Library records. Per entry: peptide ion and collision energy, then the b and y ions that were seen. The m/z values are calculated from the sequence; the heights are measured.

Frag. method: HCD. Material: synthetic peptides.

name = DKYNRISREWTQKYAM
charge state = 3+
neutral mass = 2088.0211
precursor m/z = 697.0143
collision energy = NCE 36
[150.058,651] y1
[221.095,407] y2
[244.129,116] b2
[261.121,12] b4 2+
[371.184,12] y6 2+
[384.159,23] y3
[407.193,35] b3
[464.223,23] y7 2+
[512.254,35] y4
[517.281,70] b8 2+
[581.802,81] b9 2+
[674.841,46] b10 2+
[677.337,46] b5
[725.365,151] b11 2+
[789.395,453] b12 2+
[853.442,999] b13 2+
[877.453,46] b7
[934.974,81] b14 2+
[970.492,35] b15 2+
//

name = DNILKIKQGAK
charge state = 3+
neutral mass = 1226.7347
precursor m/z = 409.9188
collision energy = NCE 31
[147.113,220] y1
[218.150,50] y2
[230.077,819] b2
[266.166,70] y5 2+
[275.171,200] y3
[322.708,170] y6 2+
[343.161,120] b3
[386.756,559] y7 2+
[403.230,310] y4
[443.298,999] y8 2+
[456.245,40] b4
[477.293,20] b8 2+
[499.840,579] y9 2+
[505.803,40] b9 2+
[531.325,370] y5
[556.861,110] y10 2+
[644.409,569] y6
[697.424,20] b6
[772.504,250] y7
[885.588,60] y8
//

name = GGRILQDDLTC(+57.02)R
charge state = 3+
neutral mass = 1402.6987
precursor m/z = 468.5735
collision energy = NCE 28
[175.119,60] y1
[218.602,50] y3 2+
[249.163,80] b5 2+
[271.151,70] b3
[275.144,50] y4 2+
[313.193,70] b6 2+
[335.150,190] y2
[370.706,50] b7 2+
[384.235,160] b4
[428.220,70] b8 2+
[436.197,999] y3
[454.201,10] y7 2+
[497.319,370] b5
[549.281,480] y4
[625.378,160] b6
[664.308,290] y5
[740.405,100] b7
[779.335,450] y6
[855.432,380] b8
[907.394,40] y7
[968.516,20] b9
//

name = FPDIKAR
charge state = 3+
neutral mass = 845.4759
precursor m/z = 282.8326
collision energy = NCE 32
[175.119,709] y1
[244.171,80] y4 2+
[246.156,470] y2
[350.211,50] y6 2+
[374.251,699] y3
[487.335,639] y4
[602.362,999] y5
//

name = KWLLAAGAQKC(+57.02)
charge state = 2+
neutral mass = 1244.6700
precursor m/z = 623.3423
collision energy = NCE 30
[179.048,999] y1
[307.143,454] y2
[315.182,182] b2
[428.266,272] b3
[541.350,272] b4
[563.261,333] y5
[612.387,242] b5
[634.298,454] y6
[683.424,151] b6
[705.335,697] y7
[811.482,242] b8
[818.419,697] y8
[931.503,727] y9
[939.541,575] b9
[1067.636,121] b10
[1117.582,454] y10
//

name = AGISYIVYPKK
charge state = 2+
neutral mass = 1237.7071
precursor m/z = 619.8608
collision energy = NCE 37
[129.066,40] b2
[147.113,80] y1
[242.150,90] b3
[275.208,130] y2
[329.182,70] b4
[372.261,999] y3
[492.245,40] b5
[535.324,340] y4
[605.329,10] b6
[634.392,180] y5
[747.476,190] y6
[910.540,140] y7
[997.572,240] y8
//

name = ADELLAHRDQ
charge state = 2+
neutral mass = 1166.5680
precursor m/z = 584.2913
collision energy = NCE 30
[147.076,30] y1
[187.071,300] b2
[262.103,60] y2
[316.114,719] b3
[370.196,100] y6 2+
[418.204,240] y3
[426.738,200] y7 2+
[429.198,380] b4
[491.259,380] y8 2+
[511.257,100] b9 2+
[542.282,130] b5
[548.773,130] y9 2+
[555.263,569] y4
[626.300,999] y5
[739.385,679] y6
[750.378,70] b7
[852.469,180] y7
[906.479,50] b8
[981.511,80] y8
//

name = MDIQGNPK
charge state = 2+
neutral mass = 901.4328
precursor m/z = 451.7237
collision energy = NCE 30
[147.113,50] y1
[244.166,500] y2
[247.075,729] b2
[328.690,100] y6 2+
[358.208,90] y3
[360.159,90] b3
[415.230,629] y4
[543.289,709] y5
[656.373,739] y6
[771.400,999] y7
//

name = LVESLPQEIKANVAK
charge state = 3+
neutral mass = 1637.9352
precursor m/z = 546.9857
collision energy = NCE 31
[147.113,40] y1
[213.160,190] b2
[218.150,50] y2
[342.202,20] b3
[431.261,10] y4
[500.793,30] y9 2+
[502.298,40] y5
[549.319,999] y10 2+
[605.861,100] y11 2+
[630.393,60] y6
[649.377,160] y12 2+
[713.899,480] y13 2+
[743.477,50] y7
[763.433,90] y14 2+
[872.520,80] y8
[1000.579,30] y9
[1097.631,250] y10
//

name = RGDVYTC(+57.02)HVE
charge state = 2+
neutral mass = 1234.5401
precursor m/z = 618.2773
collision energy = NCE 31
[148.060,20] y1
[247.129,120] y2
[329.157,80] b3
[346.672,30] b6 2+
[384.188,120] y3
[428.225,40] b4
[495.217,949] b8 2+
[544.218,40] y4
[544.751,280] b9 2+
[591.289,80] b5
[692.336,150] b6
[808.329,60] y6
[852.367,999] b7
[907.398,30] y7
[989.426,270] b8
//